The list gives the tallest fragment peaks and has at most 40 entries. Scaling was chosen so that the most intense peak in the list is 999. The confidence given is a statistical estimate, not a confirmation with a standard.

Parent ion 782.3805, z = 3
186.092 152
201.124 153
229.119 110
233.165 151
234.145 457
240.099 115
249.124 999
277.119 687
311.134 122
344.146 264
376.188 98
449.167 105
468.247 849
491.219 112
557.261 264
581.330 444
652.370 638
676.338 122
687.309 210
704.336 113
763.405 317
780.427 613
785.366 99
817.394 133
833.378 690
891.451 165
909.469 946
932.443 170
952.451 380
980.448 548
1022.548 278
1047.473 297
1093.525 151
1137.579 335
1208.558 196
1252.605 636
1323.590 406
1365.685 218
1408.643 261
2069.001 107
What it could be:
1) FEGDKQQFLDDLEQALYASK	99%
PTMs: none; Formula: C105H157N25O36; Calculated monoisotopic mass: 2344.1223 Da; Error: -1.1 ppm; Explained intensity: 83%; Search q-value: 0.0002
Peak annotations: 234.15 y2, 468.25 y4, 581.33 y5, 652.37 y6, 780.43 y7, 909.47 y8, 1022.55 y9, 1137.58 y10, 1252.61 y11, 1365.69 y12, 277.12 b2, 449.17 b4, 833.38 b7, 980.45 b8, 1093.53 b9, 1208.56 b10, 1323.59 b11, 763.41 y7-17, 891.45 y8-18, 687.31 b6-18, 249.12 a2, 952.45 a8, 201.12 internal LD-28, 229.12 internal LD, 344.15 internal LDD, 376.19 internal FLD

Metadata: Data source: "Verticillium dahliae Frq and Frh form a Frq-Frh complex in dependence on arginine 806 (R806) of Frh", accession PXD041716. This one is from Verticillium dahliae JR2. Experimental condition: strain: JR2; material: mycelium; medium: simulated xylem medium; time: 2 days; extract: GFP pull-down eluate. Protease: trypsin. Acquisition was done on Q Exactive HF. Fragment m/z values are singly charged equivalents where a charge could be assigned, and as recorded otherwise.